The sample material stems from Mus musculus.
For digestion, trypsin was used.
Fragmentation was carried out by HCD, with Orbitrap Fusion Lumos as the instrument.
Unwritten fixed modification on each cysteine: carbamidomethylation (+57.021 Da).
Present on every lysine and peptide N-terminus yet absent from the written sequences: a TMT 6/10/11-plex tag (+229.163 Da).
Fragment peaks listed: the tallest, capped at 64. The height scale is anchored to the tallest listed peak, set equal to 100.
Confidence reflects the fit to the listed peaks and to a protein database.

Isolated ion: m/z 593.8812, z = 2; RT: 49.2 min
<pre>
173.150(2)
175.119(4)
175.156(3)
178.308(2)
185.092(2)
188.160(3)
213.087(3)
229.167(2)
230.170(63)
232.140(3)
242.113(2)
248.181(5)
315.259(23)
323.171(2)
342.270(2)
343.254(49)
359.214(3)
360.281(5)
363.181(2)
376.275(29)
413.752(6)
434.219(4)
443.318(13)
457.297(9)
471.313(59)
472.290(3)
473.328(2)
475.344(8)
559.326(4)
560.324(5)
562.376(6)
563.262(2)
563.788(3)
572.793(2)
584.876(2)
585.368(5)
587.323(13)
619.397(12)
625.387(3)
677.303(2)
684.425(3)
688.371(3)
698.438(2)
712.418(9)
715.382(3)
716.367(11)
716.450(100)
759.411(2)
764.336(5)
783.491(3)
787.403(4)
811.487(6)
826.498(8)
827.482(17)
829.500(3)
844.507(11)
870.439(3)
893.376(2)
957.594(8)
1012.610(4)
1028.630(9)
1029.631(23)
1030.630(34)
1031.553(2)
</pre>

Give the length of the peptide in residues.
Length: 7 residues.

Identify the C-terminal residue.
That is lysine (K).

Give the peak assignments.
mz,ion
716.450,y_5
230.170,cleaved tag
471.313,b_2
343.254,b_1
376.275,y_1
315.259,a_1
827.482,y_6-NH3
443.318,a_2
619.397,y_4
844.507,y_6
712.418,b_5
826.498,y_6-H2O
475.344,y_2
562.376,y_3
413.752,y_6-H2O²⁺
811.487,b_6
585.368,precursor-NH3²⁺
684.425,a_5
783.491,a_6
625.387,b_4
698.438,y_5-H2O
584.876,precursor-H2O²⁺
242.113,PGS internal

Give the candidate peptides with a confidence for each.
LQPGSVK, probability 0.98

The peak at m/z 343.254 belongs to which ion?
The peak at m/z 343.254 belongs to b_1, i.e. the first residue (L), charge 1+.

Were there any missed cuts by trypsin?
None.

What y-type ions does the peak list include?
y1, y2, y3, y4, y5 and y6.